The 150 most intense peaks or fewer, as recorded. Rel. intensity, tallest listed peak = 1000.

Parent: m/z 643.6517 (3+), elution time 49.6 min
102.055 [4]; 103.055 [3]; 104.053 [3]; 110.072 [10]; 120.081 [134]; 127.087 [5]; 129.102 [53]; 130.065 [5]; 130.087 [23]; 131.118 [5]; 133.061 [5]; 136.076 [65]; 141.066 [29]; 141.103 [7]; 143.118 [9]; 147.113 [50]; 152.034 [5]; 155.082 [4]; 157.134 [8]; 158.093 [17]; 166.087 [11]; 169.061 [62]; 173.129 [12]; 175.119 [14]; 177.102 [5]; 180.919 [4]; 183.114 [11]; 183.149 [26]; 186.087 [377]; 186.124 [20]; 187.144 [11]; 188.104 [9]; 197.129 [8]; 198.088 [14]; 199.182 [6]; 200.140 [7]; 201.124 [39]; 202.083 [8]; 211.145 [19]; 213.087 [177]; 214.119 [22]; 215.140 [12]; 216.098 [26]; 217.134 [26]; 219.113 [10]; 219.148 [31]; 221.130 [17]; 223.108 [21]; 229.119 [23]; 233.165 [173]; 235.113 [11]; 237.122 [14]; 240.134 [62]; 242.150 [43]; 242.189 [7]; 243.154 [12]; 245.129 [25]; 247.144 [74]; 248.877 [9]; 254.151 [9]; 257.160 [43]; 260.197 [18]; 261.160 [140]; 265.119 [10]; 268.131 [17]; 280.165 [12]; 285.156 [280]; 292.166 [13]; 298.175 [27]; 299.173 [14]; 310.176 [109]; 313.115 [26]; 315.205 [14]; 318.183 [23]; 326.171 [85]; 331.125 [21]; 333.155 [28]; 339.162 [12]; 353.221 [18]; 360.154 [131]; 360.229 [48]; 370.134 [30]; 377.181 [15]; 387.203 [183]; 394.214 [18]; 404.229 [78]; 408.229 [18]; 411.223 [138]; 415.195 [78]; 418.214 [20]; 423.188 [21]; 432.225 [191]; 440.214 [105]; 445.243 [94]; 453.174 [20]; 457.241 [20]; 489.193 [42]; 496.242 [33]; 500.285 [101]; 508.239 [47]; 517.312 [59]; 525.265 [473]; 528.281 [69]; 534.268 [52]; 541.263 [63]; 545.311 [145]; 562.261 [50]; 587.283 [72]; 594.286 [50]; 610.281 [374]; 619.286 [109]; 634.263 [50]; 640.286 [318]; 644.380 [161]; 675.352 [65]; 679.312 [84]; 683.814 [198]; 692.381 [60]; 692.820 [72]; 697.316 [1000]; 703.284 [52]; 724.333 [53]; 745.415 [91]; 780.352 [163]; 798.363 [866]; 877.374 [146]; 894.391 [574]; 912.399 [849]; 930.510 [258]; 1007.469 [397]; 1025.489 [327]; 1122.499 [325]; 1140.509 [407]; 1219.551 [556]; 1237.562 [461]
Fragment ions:
m/z 120.081: imm(F)
m/z 129.102: y1-H2O
m/z 130.087: y1-NH3
m/z 136.076: imm(Y)
m/z 147.113: y1
m/z 158.093: a2
m/z 169.061: b2-NH3
m/z 186.087: b2
m/z 186.124: int NV-CO
m/z 188.104: int NT-CO
m/z 198.088: int NT-H2O
m/z 201.124: int DL-CO
m/z 213.087: int PD
m/z 214.119: int NV
m/z 216.098: int NT
m/z 217.134: int FP-CO
m/z 219.148: int VF-CO
m/z 229.119: int DL
m/z 233.165: int FI-CO
m/z 237.122: int TY-CO
m/z 245.129: int FP
m/z 247.144: int VF
m/z 257.160: a3
m/z 261.160: int FI
m/z 265.119: int TY
m/z 268.131: b3-NH3
m/z 285.156: b3
m/z 292.166: y2-H2O
m/z 310.176: y2
m/z 313.115: int N(deam)NT-H2O
m/z 326.171: int PDL
m/z 331.125: int N(deam)NT
m/z 360.154: int FPD
m/z 360.229: int VFI
m/z 404.229: a4
m/z 408.229: int FIF
m/z 411.223: y3
m/z 415.195: b4-NH3
m/z 432.225: b4
m/z 440.214: int PDLN
m/z 508.239: y4-NH3
m/z 517.312: a5
m/z 525.265: y4
m/z 528.281: b5-NH3
m/z 541.263: int PDLNT
m/z 545.311: b5
m/z 610.281: y11-H2O²⁺
m/z 619.286: y11²⁺
m/z 640.286: y5
m/z 675.352: b6-NH3
m/z 679.312: y6-H2O
m/z 683.814: y12-H2O²⁺
m/z 692.381: b6
m/z 692.820: y12²⁺
m/z 697.316: y6
m/z 780.352: y7-H2O
m/z 798.363: y7
m/z 894.391: y8-H2O
m/z 912.399: y8
m/z 1007.469: y9-H2O
m/z 1025.489: y9
m/z 1122.499: y10-H2O
m/z 1140.509: y10
m/z 1219.551: y11-H2O
m/z 1237.562: y11
Sequence: ANVFIFPDLNTGN(deam)NTYK
Estimated probability: 98%
PTMs: deamidation on N13
Mass error: +0.9 ppm
Share of listed intensity explained: 83%
Backbone bonds with an ion: 15 of 16

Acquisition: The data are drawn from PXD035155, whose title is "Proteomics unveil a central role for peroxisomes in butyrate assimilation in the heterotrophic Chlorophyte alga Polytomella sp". Source species: Polytomella sp. SAG 198.80. Conditions of this sample: strain: SAG 198.80; material: cells; medium: HBP medium with butyrate (1 gC/L); time: exponential growth phase. Proteolysis was carried out with trypsin. Which instrument? Q Exactive HF.